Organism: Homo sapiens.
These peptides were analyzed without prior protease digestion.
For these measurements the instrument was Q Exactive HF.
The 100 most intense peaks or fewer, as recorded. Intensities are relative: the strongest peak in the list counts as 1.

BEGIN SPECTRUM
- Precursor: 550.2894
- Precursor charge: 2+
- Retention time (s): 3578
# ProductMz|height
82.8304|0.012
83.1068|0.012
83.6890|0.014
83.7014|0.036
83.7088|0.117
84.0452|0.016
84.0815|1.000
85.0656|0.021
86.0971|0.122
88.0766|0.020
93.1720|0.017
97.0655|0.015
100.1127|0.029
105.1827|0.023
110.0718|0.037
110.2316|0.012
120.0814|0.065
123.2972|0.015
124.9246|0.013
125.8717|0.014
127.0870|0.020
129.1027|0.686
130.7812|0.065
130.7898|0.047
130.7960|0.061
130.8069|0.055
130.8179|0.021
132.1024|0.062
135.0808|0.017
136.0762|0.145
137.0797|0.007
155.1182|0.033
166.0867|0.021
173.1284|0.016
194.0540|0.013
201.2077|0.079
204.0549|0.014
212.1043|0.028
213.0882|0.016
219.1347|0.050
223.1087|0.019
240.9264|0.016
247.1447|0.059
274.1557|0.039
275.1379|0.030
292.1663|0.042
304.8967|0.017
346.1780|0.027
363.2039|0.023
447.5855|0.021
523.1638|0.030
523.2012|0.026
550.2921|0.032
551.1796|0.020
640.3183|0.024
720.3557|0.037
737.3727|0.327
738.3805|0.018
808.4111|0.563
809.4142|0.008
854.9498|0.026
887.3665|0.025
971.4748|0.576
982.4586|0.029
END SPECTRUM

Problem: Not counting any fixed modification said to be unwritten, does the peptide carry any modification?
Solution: No, none to report.

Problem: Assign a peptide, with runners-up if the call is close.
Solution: KYAPRFNGF
How sure: 99%
Also possible: none in contention

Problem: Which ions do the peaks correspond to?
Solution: 84.0815 immonium K-NH3 | 120.0814 immonium F | 136.0762 immonium Y | 137.0797 immonium Y 13C | 166.0867 y1+ | 223.1087 y2+ | 274.1557 b2-H2O+ | 275.1379 b2-NH3+ | 292.1663 b2+ | 346.1780 b3-NH3+ | 363.2039 b3+ | 550.2921 precursor++ | 640.3183 y5+ | 737.3727 y6+ | 738.3805 y6+ 13C | 808.4111 y7+ | 809.4142 y7+ 13C | 971.4748 y8+

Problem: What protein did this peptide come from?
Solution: Ubiquitin carboxyl-terminal hydrolase 32 (USP32, Q8NFA0), residues 813 to 821.

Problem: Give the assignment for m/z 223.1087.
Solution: Identity of m/z 223.1087: y2+ - the last 2 residues (GF), charge 1+.

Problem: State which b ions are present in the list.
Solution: b2 and b3.